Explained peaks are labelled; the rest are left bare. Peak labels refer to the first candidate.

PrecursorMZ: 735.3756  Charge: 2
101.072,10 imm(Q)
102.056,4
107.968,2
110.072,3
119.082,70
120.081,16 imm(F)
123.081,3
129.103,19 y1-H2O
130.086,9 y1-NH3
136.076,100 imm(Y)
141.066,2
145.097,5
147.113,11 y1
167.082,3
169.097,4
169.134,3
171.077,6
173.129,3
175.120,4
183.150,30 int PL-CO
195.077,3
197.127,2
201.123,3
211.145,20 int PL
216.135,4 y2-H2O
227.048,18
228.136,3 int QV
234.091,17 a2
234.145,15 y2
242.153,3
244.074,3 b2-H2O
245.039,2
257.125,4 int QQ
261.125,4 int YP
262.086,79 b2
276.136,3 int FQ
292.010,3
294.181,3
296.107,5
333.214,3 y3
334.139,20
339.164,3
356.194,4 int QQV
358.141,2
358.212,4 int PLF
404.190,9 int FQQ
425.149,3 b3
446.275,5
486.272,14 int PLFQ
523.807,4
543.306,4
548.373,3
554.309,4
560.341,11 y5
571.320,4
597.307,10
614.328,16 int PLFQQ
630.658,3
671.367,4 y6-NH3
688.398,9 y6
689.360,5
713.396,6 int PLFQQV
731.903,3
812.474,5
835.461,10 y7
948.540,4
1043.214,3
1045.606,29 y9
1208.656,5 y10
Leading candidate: TC[Carbamidomethyl]YPLFQQVVSK
Chance of being right: 0.99
Other candidates: none close
Modifications: carbamidomethylation on C2
Formula: C67H104N16O19S
Calculated mass: 1468.7384 Da
Mass error: -1.2 ppm
Bonds covered: 8 of 11
Source protein: Osteopetrosis-associated transmembrane protein 1 (OSTM1, Q86WC4)
Measured neutral mass: 1468.737 Da

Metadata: This one is from Homo sapiens. Fragmentation: HCD.